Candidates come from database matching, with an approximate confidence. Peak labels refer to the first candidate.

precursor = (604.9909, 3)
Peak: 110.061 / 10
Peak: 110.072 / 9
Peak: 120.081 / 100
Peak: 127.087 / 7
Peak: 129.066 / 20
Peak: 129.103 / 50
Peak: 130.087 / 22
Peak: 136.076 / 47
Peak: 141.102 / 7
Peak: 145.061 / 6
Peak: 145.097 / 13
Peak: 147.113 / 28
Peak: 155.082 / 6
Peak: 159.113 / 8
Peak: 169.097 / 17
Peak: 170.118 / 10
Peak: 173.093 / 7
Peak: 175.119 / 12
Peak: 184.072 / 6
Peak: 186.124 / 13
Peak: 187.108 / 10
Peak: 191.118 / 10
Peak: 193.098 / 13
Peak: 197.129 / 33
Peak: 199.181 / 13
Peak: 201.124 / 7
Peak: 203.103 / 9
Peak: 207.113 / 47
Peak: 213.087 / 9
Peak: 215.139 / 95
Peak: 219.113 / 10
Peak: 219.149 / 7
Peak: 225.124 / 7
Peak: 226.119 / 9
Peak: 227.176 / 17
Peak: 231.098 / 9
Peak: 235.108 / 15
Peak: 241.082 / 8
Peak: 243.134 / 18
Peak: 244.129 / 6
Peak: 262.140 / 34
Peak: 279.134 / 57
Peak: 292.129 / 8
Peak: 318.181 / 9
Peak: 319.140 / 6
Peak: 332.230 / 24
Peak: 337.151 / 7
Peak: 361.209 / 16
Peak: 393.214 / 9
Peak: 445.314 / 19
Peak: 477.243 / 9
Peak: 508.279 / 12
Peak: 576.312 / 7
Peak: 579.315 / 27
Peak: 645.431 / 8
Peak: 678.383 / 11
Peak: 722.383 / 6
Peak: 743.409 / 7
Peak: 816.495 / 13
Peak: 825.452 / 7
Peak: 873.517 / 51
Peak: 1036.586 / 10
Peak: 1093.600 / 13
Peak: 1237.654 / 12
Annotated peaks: 120.081 -> immonium F, 129.103 -> y1-H2O, 130.087 -> y1-NH3, 136.076 -> immonium Y, 145.061 -> internal GS, 147.113 -> y1, 159.113 -> internal VS-CO, 169.097 -> internal VS-H2O, 186.124 -> internal GK, 187.108 -> internal VS, 199.181 -> internal LL-CO, 201.124 -> internal SL, 207.113 -> internal SF-CO, 215.139 -> a2, 225.124 -> b2-H2O, 227.176 -> internal LL, 235.108 -> internal SF, 243.134 -> b2, 292.129 -> internal SFG, 332.230 -> y3, 445.314 -> y4, 645.431 -> y6, 816.495 -> y8, 873.517 -> y9, 1036.586 -> y10, 1093.600 -> y11, 1237.654 -> y13
Candidate: EIVSFGSGYGGNSLLGKK
Chance of being right: 99%
Chemical formula: C81H129N21O26 | Monoisotopic mass: 1811.9418 Da | Error: +5.0 ppm | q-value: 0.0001 | Protein: Phosphoenolpyruvate carboxykinase [GTP], mitochondrial (Pck2, Q8BH04) | Protein's organism: Mus musculus

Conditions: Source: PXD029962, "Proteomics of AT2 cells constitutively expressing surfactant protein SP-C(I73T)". The sample material stems from Mus musculus. Recorded for this sample: strain: C57BL/6J; material: isolated lung alveolar type 2 cells; genotype: Sftpc I73T knock-in (I73T/CreERT). The digesting enzyme was trypsin. Data were collected with HCD fragmentation on Q Exactive HF.